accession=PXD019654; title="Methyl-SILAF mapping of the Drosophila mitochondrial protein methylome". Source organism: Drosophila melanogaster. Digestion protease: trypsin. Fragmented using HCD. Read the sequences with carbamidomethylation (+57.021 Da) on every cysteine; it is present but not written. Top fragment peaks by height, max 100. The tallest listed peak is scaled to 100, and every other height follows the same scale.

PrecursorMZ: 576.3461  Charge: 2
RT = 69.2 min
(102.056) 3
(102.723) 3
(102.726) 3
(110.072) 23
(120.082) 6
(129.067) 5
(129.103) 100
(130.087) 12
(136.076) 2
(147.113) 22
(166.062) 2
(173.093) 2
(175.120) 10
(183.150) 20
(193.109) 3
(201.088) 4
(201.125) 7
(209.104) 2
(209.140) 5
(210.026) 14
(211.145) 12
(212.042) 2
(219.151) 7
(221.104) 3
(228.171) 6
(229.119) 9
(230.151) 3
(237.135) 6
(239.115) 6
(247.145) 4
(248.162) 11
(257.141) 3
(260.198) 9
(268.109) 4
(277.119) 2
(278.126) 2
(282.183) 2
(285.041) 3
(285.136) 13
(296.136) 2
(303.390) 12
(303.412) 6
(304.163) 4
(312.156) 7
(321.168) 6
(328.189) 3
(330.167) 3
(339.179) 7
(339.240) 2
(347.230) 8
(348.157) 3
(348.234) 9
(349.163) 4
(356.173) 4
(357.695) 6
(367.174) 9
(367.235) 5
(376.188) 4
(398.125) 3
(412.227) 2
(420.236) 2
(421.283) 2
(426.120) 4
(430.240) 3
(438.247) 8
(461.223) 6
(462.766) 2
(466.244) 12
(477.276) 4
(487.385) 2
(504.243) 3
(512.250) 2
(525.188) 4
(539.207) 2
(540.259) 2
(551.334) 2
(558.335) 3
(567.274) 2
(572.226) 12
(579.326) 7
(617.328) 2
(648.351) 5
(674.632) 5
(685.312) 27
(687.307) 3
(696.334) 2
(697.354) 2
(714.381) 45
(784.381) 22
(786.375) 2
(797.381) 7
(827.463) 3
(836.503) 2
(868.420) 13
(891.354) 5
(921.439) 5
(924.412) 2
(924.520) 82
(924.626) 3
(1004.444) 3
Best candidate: VKPLPLAEER (prob. 98%)
PTMs: none
Elemental formula: C52H90N14O15
Theoretical neutral mass: 1150.6710 Da
Precursor error: +5.8 ppm
Share of listed intensity explained: 24%
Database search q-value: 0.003
Source protein: GM02445p (Dmel\CG11679, Q9VXQ8)
Protein positions: 61-70
Species: Drosophila melanogaster
Residues the ladder does not order: V1-K2, A7-E8
Fragment matches: 924.52 y8; 714.38 y6; 211.15 b2-NH3; 175.12 y1; 228.17 b2; 357.70 y6²⁺; 304.16 y2; 504.24 y4; 102.06 Imm-E; 827.46 y7; 697.35 y6-NH3; 282.18 PLA internal; 339.24 KPL internal; 617.33 y5; 421.28 b4-NH3; 462.77 y8²⁺